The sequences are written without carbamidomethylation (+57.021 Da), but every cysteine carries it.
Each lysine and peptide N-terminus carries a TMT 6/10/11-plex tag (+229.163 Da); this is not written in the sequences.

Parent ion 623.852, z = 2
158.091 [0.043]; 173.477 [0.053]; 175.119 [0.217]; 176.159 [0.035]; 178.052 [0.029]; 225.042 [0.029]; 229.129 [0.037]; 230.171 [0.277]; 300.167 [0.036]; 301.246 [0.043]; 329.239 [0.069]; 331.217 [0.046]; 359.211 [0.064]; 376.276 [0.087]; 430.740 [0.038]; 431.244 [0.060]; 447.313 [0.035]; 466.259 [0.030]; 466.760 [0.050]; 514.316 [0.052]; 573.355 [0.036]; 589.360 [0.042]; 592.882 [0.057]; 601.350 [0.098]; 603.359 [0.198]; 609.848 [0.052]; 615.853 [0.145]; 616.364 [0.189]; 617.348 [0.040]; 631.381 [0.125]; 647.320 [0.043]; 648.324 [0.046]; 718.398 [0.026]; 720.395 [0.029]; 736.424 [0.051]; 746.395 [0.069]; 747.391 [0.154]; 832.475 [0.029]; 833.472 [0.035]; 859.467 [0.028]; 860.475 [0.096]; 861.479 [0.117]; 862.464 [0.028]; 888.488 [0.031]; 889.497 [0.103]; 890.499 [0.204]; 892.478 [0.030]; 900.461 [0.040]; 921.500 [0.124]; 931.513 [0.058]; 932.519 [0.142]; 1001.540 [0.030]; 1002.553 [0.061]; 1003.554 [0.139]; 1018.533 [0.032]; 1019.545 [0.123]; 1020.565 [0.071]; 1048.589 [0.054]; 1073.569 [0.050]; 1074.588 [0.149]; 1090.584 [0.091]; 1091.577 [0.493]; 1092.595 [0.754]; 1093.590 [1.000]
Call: EGGSSVLAAAR
ID confidence: probable
Source protein: AAA+ ATPase domain-containing protein (CHLRE_17g747247v5, A0A2K3CS49); Location: 963-973
Peak annotations: {"230.171": "tag ion", "175.119": "y_1+", "746.395": "b_6+", "359.211": "b_1+", "331.217": "a_1+", "647.320": "b_5+", "158.091": "y_1-NH3+", "229.129": "y_2-NH3+", "300.167": "y_3-NH3+", "888.488": "y_10+", "1001.540": "b_9+", "859.467": "b_7+"}

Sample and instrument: Source organism: Chlamydomonas reinhardtii. Sample conditions: material: extracellular vesicles from culture medium. Protease for the digest: trypsin. Fragmentation was carried out by HCD, with Orbitrap Fusion as the instrument.